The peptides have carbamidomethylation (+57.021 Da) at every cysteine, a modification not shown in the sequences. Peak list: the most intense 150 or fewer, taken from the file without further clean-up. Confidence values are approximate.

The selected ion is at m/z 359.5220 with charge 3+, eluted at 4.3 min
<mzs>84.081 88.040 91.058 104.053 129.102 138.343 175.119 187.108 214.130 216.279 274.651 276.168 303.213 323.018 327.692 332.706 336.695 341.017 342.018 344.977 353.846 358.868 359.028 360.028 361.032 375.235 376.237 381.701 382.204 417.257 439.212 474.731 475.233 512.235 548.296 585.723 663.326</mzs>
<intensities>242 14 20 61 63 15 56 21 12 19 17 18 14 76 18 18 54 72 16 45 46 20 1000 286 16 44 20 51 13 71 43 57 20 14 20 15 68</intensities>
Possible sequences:
1. KADVDMNKR	almost certain, 99%
Precursor error: -0.2 ppm
Backbone bonds with an ion: 8 of 8
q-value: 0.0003
Residues whose order the peaks leave open: none
Explained peaks: y1 (175.12); y2 (303.21); y3 (417.26); y4 (548.30); y4++ (274.65); y5 (663.33); y6++ (381.70); y7++ (439.21); y8++ (474.73); b5-NH3 (512.24); precursor-NH3+++ (353.85); imm. K-NH3 (84.08); imm. D (88.04); imm. M (104.05); y6++ M+1 (382.20); y8++ M+1 (475.23)

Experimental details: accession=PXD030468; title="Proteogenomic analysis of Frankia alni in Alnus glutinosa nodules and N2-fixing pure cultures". Proteogenomic comparison of the nitrogen-fixing actinobacterium Frankia alni in symbiosis (Alnus glutinosa root nodules, 21 days after inoculation) with nitrogen-replete pure cultures grown on propionate and ammonium. Proteins were quantified by spectral counting to find those more or less abundant in nodules. Sample details: organism: Frankia alni; strain: ACN14a. The protein sample was treated with trypsin for digestion. Measurements were performed with Q Exactive HF as the instrument.